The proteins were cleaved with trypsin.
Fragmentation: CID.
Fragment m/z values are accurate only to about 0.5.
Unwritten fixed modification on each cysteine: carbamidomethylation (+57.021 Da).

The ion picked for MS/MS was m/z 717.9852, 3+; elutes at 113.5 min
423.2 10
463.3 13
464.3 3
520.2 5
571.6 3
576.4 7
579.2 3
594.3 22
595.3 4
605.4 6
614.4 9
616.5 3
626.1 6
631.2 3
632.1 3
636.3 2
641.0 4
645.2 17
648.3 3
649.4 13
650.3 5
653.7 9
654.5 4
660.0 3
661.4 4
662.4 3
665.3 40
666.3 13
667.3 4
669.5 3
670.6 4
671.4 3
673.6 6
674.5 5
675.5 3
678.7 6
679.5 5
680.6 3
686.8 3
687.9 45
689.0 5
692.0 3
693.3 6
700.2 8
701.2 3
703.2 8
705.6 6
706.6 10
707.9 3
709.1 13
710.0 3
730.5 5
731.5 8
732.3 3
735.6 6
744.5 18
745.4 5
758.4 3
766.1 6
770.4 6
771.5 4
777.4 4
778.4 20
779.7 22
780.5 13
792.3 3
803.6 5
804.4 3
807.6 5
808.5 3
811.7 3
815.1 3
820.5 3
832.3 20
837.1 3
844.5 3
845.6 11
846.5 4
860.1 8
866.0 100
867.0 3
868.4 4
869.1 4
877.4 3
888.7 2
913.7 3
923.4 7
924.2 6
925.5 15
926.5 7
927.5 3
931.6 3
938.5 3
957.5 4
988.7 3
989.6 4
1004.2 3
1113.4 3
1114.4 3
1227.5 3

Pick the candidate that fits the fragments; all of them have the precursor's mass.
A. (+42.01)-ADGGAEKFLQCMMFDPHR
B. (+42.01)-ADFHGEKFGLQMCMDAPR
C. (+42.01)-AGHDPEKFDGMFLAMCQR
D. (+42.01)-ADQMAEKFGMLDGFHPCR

(C)
Count of matched b and y ions: 5 for A, 5 for B, 19 for C and 6 for D.

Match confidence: firm
Explained peaks: 423.2 b4; 463.3 y3; 464.3 y3 isotope; 594.3 y4; 595.3 y4 isotope; 614.4 b11++; 649.4 b6; 650.3 b6 isotope; 665.3 y5; 666.3 y5 isotope; 687.9 b12++; 744.5 b13++; 777.4 b7; 778.4 y6; 779.7 b14++; 845.6 b15++; 925.5 y7; 926.5 y7 isotope; 1227.5 b11